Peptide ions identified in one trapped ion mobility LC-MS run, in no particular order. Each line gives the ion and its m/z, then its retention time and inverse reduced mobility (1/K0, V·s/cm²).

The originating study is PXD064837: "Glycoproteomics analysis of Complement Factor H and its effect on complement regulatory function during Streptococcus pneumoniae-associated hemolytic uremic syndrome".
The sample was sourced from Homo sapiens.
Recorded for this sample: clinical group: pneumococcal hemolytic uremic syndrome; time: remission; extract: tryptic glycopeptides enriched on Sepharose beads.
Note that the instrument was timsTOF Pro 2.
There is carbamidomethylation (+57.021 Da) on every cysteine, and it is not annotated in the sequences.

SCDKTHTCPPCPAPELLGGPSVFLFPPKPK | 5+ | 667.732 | 17.4 min | 0.971